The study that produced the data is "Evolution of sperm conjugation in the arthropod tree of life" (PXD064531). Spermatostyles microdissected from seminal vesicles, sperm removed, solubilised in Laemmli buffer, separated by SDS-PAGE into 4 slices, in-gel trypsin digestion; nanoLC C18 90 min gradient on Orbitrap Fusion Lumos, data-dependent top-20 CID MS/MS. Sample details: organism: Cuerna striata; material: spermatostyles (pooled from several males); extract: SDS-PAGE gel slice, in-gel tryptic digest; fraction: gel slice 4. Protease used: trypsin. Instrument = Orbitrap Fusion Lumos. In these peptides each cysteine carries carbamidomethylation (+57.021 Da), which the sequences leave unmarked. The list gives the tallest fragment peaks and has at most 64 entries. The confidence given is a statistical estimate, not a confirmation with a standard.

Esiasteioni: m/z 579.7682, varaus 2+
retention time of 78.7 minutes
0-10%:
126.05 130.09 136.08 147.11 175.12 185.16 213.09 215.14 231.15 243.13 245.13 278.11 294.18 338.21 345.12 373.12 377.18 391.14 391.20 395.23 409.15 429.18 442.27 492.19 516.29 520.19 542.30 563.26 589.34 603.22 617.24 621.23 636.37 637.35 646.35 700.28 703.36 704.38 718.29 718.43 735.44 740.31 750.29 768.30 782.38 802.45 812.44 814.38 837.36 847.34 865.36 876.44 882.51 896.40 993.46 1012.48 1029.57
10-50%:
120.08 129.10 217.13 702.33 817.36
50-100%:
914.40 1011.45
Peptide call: FPPDCFTFK - 99%
Calculated monoisotopic mass: 1157.5216 Da
Mass error: +0.2 ppm
Share of listed intensity explained: 75%
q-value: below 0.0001
Measured neutral mass: 1157.522 Da
Fragment ions: 120.08: imm. F, 129.10: y1-H2O, 130.09: y1-NH3, 147.11: y1, 213.09: int(PD), 217.13: a2, 245.13: b2, 294.18: y2, 373.12: int(PDC), 391.14: int(CFT-H2O), 395.23: y3, 409.15: int(CFT), 520.19: int(PDCF), 542.30: y4, 617.24: b5, 621.23: int(PDCFT), 702.33: y5, 718.29: int(PPDCFT), 768.30: int(PDCFTF), 817.36: y6, 837.36: a7, 847.34: b7-H2O, 865.36: b7, 896.40: y7-H2O, 914.40: y7, 1011.45: y8